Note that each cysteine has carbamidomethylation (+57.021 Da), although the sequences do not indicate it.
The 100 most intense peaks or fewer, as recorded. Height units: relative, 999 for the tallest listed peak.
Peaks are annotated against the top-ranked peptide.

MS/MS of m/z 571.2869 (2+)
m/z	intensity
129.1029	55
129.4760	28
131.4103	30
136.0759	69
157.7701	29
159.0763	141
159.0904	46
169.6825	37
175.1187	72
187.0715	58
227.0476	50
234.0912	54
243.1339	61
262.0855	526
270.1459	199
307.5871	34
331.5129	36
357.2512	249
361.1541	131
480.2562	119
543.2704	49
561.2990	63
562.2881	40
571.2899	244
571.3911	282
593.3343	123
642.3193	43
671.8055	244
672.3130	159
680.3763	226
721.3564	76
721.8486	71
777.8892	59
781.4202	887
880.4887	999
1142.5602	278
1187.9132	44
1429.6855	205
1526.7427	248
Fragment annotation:
175.12  y1
480.26  y4
593.33  y5
680.38  y6
781.42  y7
880.49  y8
262.09  b2
361.15  b3
234.09  a2
571.29  prec++
136.08  immonium Y
Leading candidate: TCVTSLAAYR
Chance of being right: 99%
Modifications: only the fixed ones; Formula: C48H80N14O16S; Precursor error: -0.4 ppm; Cleavages seen: 6 of 9; Species: Trichoplusia ni; Order not shown by the fragments: T1-C2, A7-Y9

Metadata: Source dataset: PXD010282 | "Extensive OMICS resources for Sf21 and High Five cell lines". Species in the dataset: Spodoptera frugiperda and Trichoplusia ni. Sample details: strain: High Five; material: cells; extract: tryptic peptides, high pH reversed-phase prefractionated; method: MaxQuant Andromeda peak list, HCD FTMS. Proteins were proteolysed with trypsin. The peak lists were processed by MaxQuant, which moves fragments of known charge to their 1+ m/z.